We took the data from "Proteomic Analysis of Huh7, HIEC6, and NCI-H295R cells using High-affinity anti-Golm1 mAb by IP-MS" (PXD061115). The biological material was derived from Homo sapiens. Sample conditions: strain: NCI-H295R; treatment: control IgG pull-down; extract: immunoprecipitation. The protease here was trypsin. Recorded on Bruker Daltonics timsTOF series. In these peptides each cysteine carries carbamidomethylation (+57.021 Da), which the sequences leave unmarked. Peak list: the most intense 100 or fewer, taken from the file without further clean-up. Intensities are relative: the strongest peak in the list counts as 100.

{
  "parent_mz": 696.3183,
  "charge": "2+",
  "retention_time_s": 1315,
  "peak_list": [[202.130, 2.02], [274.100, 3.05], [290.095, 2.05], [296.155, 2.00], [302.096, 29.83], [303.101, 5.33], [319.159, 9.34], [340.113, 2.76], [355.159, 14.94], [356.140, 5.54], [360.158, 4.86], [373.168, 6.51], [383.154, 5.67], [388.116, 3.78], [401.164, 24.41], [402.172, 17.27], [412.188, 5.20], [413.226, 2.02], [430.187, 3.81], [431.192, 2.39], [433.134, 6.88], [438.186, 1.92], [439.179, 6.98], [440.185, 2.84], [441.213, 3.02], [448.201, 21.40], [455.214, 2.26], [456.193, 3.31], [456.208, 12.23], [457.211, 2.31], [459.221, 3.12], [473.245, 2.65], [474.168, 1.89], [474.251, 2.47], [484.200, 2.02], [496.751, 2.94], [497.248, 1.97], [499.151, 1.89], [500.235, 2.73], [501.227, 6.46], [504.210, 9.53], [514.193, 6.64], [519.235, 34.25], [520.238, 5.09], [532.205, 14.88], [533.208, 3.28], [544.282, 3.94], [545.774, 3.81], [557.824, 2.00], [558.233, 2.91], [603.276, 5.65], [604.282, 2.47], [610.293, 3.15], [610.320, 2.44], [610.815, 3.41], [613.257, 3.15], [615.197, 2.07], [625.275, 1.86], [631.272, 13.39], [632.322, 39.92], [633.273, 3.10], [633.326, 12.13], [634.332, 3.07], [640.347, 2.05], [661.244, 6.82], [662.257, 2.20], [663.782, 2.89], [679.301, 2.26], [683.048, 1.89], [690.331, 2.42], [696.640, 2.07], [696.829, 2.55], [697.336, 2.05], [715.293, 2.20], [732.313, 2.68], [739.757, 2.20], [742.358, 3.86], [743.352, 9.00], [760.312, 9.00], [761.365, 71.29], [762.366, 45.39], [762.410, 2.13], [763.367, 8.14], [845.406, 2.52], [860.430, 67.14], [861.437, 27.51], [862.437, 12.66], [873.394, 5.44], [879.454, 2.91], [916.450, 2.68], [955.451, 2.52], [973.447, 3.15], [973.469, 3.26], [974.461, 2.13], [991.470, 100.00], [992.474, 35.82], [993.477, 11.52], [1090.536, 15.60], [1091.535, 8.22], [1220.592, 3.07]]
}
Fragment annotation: 319.16 = y3 | 448.20 = y4 | 519.24 = y5 | 632.32 = y6 | 761.37 = y7 | 860.43 = y8 | 991.47 = y9 | 1090.54 = y10 | 545.77 = y10²⁺ | 610.29 = y11²⁺ | 302.10 = b3 | 401.16 = b4 | 532.21 = b5 | 631.27 = b6 | 760.31 = b7 | 873.39 = b8 | 430.19 = y4-H2O | 501.23 = y5-H2O | 743.35 = y7-H2O | 973.47 = y9-H2O | 383.15 = b4-H2O | 514.19 = b5-H2O | 613.26 = b6-H2O | 274.10 = a3 | 373.17 = a4 | 504.21 = a5 | 603.28 = a6 | 732.31 = a7 | 845.41 = a8 | 360.16 = EVM internal | 459.22 = EVMV internal | 303.10 = b3 iso1 | 431.19 = y4-H2O iso1 | 520.24 = y5 iso1 | 533.21 = b5 iso1 | 604.28 = a6 iso1 | 633.33 = y6 iso1 | 634.33 = y6 iso2 | 762.37 = y7 iso1 | 763.37 = y7 iso2 | 861.44 = y8 iso1 | 862.44 = y8 iso2 | 992.47 = y9 iso1 | 993.48 = y9 iso2 | 1091.54 = y10 iso1
Candidate peptides:
- GDEVMVELAEN[Deamidated]GK (fairly confident)
Modified residues: deamidation on N11
Chemical formula: C57H94N14O24S
Calculated monoisotopic mass: 1390.6286 Da
Intensity explained: 79%
Bonds covered: 9 of 12
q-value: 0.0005
Organism: Homo sapiens
Residues whose order the peaks leave open: G1-D2, N11-K13